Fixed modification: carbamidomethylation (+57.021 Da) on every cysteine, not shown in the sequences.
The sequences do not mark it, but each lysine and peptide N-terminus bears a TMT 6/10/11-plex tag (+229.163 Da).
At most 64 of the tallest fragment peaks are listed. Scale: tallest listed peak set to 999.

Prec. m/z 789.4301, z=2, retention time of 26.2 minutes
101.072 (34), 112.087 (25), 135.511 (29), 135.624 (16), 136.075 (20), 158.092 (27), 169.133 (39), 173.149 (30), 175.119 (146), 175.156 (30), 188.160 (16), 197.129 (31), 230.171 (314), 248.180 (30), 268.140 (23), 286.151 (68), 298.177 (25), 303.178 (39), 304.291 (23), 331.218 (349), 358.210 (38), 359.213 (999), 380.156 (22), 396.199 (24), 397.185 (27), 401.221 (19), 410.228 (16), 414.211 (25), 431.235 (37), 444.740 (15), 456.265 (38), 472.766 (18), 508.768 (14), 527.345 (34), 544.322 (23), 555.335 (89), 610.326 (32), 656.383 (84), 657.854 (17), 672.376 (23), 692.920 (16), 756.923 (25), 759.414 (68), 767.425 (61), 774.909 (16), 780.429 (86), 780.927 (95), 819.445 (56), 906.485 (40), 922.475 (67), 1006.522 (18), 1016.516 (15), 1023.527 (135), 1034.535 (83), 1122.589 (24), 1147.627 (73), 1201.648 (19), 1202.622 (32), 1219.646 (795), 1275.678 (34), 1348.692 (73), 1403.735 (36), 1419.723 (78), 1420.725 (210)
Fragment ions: 101.07 (immonium Q); 112.09 (immonium R-NH3); 136.08 (immonium Y); 158.09 (y1-NH3); 169.13 (int(PV-CO)); 175.12 (y1); 197.13 (int(PV)); 230.17 (cleaved tag); 286.15 (y2-NH3); 298.18 (int(PVT)); 303.18 (y2); 331.22 (a1); 359.21 (b1); 414.21 (y3-NH3); 431.24 (y3); 456.27 (b2); 527.35 (a3); 544.32 (y4); 555.34 (b3); 610.33 (y10²⁺); 656.38 (b4); 672.38 (y5); 759.41 (y6); 780.43 (prec-H2O²⁺); 780.93 (prec-NH3²⁺); 819.45 (b5); 906.49 (b6); 922.48 (y7); 1016.52 (b7-H2O); 1023.53 (y8); 1034.54 (b7); 1122.59 (y9); 1147.63 (b8); 1201.65 (y10-H2O); 1202.62 (y10-NH3); 1219.65 (y10); 1275.68 (b9); 1403.74 (b10)
Shortlist:
1. EPVTYSQLQQR (very strong)
Elemental formula: C66[13C]4H113N18[15N]O22
Theoretical neutral mass: 1576.8412 Da
Matched intensity: 82%
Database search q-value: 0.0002
Neutral mass: 1576.846 Da
Order taken from the database: none

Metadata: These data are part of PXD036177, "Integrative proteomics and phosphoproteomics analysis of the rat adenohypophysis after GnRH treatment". The sample was sourced from Rattus norvegicus. Conditions of this sample: material: adenohypophysis; multiplexed conditions: negative control and GnRH (gonadorelin) treated. The digesting enzyme was trypsin. MS instrument: Q Exactive HF | fragmentation: HCD.